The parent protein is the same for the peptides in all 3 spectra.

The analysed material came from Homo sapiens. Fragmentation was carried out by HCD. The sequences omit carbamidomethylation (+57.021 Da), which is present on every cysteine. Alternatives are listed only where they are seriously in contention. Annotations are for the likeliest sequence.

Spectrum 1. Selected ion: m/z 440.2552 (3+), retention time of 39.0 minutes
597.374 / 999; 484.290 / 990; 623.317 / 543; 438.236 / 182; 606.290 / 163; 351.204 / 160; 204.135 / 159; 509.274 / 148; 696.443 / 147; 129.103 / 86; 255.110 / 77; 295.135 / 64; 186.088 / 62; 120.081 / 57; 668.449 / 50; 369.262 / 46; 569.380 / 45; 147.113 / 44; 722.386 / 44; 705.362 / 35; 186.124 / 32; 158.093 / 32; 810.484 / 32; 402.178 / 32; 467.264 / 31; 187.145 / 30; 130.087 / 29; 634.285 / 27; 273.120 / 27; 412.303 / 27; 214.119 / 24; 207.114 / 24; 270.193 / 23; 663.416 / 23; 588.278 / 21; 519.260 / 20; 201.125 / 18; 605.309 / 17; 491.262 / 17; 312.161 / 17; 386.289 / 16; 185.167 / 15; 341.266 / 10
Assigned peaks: 147.11: y(1) +K, 204.14: y(2) +G, 351.20: y(3) +F, 438.24: y(4) +S, 509.27: y(5) +A, 623.32: y(6) +N, 312.16: y(6)^2, 722.39: y(7) +V, 270.19: b(2) +RL, 369.26: b(3) +V, 484.29: b(4) +D, 597.37: b(5) +L, 696.44: b(6) +V, 810.48: b(7) +N, 129.10: y(1)-18, 130.09: y(1)-17, 186.12: y(2)-18, 491.26: y(5)-18, 605.31: y(6)-18, 606.29: y(6)-17, 705.36: y(7)-17, 467.26: b(4)-17, 341.27: a(3), 569.38: a(5), 668.45: a(6), 158.09: internal NA-28, 186.09: internal NA, 214.12: internal VN, 255.11: internal NAS-18, 273.12: internal NAS, 120.08: imm F
Candidate peptides:
  RLVDLVNASFGK (99%)

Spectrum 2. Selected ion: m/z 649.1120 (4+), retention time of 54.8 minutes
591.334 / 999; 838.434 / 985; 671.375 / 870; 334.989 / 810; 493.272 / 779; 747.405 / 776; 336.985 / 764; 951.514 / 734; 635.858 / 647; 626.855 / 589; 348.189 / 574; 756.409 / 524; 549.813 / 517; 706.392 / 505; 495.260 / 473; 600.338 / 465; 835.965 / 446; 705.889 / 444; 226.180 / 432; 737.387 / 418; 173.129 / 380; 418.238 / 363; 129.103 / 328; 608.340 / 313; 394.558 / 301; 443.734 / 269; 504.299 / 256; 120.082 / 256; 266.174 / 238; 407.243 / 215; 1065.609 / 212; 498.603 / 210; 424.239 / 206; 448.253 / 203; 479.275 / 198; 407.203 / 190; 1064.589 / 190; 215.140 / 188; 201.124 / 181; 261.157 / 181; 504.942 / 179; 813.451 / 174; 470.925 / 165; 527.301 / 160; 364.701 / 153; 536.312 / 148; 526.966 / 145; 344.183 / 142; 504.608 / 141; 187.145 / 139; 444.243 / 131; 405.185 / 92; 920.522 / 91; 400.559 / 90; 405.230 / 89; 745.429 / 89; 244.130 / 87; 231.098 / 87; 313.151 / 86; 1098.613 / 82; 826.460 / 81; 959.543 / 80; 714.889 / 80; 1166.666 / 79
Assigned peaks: 261.16: y(2) +NK, 348.19: y(3) +S, 495.26: y(4) +F, 608.34: y(5) +L, 737.39: y(6) +E, 838.43: y(7) +T, 951.51: y(8) +L, 1064.59: y(9) +L, 626.86: y(11)^2 +ST, 504.30: b(4), 364.70: b(6)^2 +HS, 443.73: b(8)^2 +SA, 493.27: b(9)^2 +V, 1098.61: b(10) +I, 549.81: b(10)^2, 600.34: b(11)^2 +T, 400.56: b(11)^3, 635.86: b(12)^2 +A, 424.24: b(12)^3, 671.38: b(13)^2 +A, 714.89: b(14)^2 +S, 129.10: y(1)-18, 244.13: y(2)-17, 591.33: b(11)-18^2, 705.89: b(14)-18^2, 756.41: b(15)-18^2, 813.45: b(16)-17^2, 920.52: b(18)-17^2, 187.15: internal IT-28, 215.14: internal IT, 231.10: internal TE, 344.18: internal LTE, 120.08: imm F, 706.39: b(14)-18^2 iso1
Candidate peptides:
  RLPHHSSAVITAASTLLTELFSNK (99%)

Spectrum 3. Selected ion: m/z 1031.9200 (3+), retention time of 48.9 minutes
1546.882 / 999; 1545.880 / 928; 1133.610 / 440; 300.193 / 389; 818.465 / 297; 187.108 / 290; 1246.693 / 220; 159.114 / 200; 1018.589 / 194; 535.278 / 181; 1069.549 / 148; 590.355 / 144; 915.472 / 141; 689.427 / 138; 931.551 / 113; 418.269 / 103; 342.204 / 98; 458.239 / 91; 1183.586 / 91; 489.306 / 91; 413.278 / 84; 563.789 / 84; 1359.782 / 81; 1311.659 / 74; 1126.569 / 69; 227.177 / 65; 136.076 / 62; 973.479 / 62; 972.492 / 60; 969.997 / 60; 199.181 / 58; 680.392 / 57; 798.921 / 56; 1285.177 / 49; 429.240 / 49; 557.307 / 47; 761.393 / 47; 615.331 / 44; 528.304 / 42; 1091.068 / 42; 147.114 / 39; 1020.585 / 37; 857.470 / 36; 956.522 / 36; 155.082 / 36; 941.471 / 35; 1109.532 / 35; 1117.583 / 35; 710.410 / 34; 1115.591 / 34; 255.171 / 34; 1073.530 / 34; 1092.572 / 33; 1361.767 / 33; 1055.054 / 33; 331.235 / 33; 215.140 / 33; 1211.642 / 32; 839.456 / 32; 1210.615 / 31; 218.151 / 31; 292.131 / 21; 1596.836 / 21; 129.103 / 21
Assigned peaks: 147.11: y(1) +K, 218.15: y(2) +A, 331.24: y(3) +L, 418.27: y(4) +S, 489.31: y(5) +A, 590.36: y(6) +T, 689.43: y(7) +V, 818.47: y(8) +E, 931.55: y(9) +L, 1018.59: y(10) +S, 1133.61: y(11) +D, 1246.69: y(12) +L, 1359.78: y(13) +L, 680.39: y(13)^2, 1545.88: y(15) +SV, 129.10: y(1)-18, 1115.59: y(11)-18, 615.33: y(12)-17^2, 159.11: internal SV-28, 187.11: internal SV, 199.18: internal IL-28, 227.18: internal IL, 300.19: internal SVL, 342.20: internal LLD, 413.28: internal SVLL, 429.24: internal LLDS, 1546.88: y(15) iso1
Candidate peptides:
  IPILCPIGETAARRSVLLDSLEVTASLAK (98%)

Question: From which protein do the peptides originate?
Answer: N-acetylglutamate synthase, mitochondrial (NAGS, Q8N159).

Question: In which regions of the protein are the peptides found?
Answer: IPILCPIGETAARRSVLLDSLEVTASLAK (255-283), RLPHHSSAVITAASTLLTELFSNK (342-365), RLVDLVNASFGK (390-401).

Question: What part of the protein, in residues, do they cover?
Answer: A total of 65 of 534 residues (12%).